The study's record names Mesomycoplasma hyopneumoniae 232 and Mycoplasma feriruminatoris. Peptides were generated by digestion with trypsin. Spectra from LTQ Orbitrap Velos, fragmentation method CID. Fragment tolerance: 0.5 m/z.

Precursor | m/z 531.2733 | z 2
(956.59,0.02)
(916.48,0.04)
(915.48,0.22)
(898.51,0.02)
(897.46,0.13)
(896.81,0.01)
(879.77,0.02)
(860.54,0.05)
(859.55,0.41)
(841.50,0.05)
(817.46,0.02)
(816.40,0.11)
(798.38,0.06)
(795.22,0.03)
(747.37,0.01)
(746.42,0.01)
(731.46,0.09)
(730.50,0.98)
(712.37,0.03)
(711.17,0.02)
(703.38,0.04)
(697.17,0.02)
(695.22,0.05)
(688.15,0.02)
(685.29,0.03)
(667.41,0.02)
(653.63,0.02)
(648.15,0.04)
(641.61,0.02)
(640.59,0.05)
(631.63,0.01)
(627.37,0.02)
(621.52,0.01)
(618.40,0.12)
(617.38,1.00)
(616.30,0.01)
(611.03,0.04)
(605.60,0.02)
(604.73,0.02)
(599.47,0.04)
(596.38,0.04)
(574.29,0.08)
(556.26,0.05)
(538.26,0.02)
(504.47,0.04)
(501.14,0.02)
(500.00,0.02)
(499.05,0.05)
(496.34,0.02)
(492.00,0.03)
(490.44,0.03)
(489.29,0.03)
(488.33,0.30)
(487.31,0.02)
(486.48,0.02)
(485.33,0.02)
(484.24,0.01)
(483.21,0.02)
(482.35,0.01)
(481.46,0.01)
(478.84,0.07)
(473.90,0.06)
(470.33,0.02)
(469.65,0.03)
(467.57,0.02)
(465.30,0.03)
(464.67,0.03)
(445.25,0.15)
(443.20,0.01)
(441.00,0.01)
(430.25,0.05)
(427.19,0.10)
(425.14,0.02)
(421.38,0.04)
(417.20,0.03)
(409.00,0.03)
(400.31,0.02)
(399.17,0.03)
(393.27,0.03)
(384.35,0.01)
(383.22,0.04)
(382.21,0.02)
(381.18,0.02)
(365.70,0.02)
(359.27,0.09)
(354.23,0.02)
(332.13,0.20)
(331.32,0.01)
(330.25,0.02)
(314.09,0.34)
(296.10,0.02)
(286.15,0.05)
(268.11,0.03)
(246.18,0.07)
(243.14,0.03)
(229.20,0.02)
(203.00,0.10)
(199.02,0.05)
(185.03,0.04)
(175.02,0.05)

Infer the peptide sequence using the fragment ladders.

Given a precursor m/z of 531.2733 and a charge of 2+, the neutral mass equals 1060.532 Da.

y ions in order from the C-terminus, measured from water plus a proton (19.018):
y2 246.18: +227.16 = perhaps A + R, or K/Q + V, or L/I + N (order unknown)
y3 359.27: +113.09 = L/I
y4 488.33: +129.06 = E
y5 617.38: +129.05 = E
y6 730.50: +113.12 = L/I
y7 859.55: +129.05 = E
What remains between the final y ion and the whole peptide (MH+)? 201.99 = perhaps A + M, or D + S, or T + T (order unknown)

b ions, from the N-terminus, starting at a proton (1.007):
b2 203.00: +201.99 = perhaps A + M, or D + S, or T + T (order unknown)
b3 332.13: +129.13 = E
b4 445.25: +113.12 = L/I
b5 574.29: +129.04 = E
b6 703.38: +129.09 = E
b7 816.40: +113.02 = L/I
b8 915.48: +99.08 = V
The last b ion falls 128.05 short of MH+ minus water, which corresponds to K/Q

Reading, N- to C-terminus: {201.99}ELEELV(K/Q) (unresolved stretches are given as masses). I and L are not distinguished.

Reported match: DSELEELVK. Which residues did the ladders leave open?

DS weighs 202.059, for the gap of 201.99.
Peptide mass: 1060.529 Da (calculated).

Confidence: 99%
Assigned peaks: 617.38 = y5, 730.50 = y6, 859.55 = y7, 314.09 = b3-H2O, 488.33 = y4, 915.48 = b8, 332.13 = b3, 445.25 = b4, 897.46 = b8-H2O, 618.40 = y5 iso1, 816.40 = b7, 203.00 = b2, 427.19 = b4-H2O, 359.27 = y3, 731.46 = y6 iso1, 574.29 = b5, 246.18 = y2, 798.38 = b7-H2O, 841.50 = y7-H2O, 175.02 = a2, 860.54 = y7 iso1, 556.26 = b5-H2O, 185.03 = b2-H2O, 599.47 = y5-H2O, 703.38 = b6, 916.48 = b8 iso1, 417.20 = a4, 489.29 = y4 iso1, 685.29 = b6-H2O, 712.37 = y6-H2O, 470.33 = y4-H2O, 817.46 = b7 iso1, 898.51 = b8-H2O iso1